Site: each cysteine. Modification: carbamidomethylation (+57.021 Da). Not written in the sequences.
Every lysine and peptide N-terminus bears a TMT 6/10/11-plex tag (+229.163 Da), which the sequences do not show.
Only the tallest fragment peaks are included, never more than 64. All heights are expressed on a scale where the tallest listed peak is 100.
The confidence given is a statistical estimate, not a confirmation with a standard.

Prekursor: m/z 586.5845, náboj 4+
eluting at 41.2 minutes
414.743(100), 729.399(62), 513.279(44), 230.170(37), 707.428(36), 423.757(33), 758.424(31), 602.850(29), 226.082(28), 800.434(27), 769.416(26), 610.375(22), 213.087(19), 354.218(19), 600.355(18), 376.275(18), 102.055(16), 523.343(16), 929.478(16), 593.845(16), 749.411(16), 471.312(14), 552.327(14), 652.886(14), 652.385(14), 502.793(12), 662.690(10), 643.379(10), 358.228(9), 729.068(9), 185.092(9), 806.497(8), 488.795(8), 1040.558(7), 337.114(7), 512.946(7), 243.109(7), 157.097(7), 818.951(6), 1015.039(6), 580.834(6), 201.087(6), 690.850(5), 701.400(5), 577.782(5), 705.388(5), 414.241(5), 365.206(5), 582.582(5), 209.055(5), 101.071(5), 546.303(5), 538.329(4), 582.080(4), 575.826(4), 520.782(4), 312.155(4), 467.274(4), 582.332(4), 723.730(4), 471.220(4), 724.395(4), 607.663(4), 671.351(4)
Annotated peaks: 376.275 -> y(1) +K, 523.343 -> y(2) +F, 610.375 -> y(3) +S, 707.428 -> y(4) +P, 354.218 -> y(4)^2+, 806.497 -> y(5) +V, 1040.558 -> y(7) +PD[+21.9819], 520.782 -> y(7)^2+, 749.411 -> y(12)^2+, 423.757 -> b(4)^2+, 467.274 -> b(5)^2+ +S, 502.793 -> b(6)^2+ +A, 552.327 -> b(7)^2+ +V, 602.850 -> b(8)^2+ +T, 652.385 -> b(9)^2+ +V, 769.416 -> b(11)^2+ +PD[+21.9819], 818.951 -> b(12)^2+ +V, 593.845 -> b(8)-H2O^2+, 643.379 -> b(9)-H2O^2+, 582.080 -> precursor-H2O^4+, 582.332 -> precursor-NH3^4+, 230.170 -> whole tag, 582.582 -> precursor-NH3^4+ isotope, 652.886 -> b(9)^2+ isotope
Candidates, best first:
  SGKDSAVTVPDVPSFK with a sodium ion in place of a proton (+21.982 Da) (unlocalised) (90%)
Source protein: Hemocyanin subunit 6 (K4EJG5) | Protein positions: 557-572 | Measured neutral mass: 2342.309 Da

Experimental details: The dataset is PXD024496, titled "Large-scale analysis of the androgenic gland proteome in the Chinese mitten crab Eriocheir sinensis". Sample from Eriocheir sinensis. Androgenic glands ground in liquid nitrogen, sonicated in lysis buffer, proteins digested; peptides likely fractionated and analysed by LC-MS/MS on a Q Exactive HF. Proteins were subjected to digestion with trypsin. Fragmentation by HCD; spectra measured on Q Exactive HF.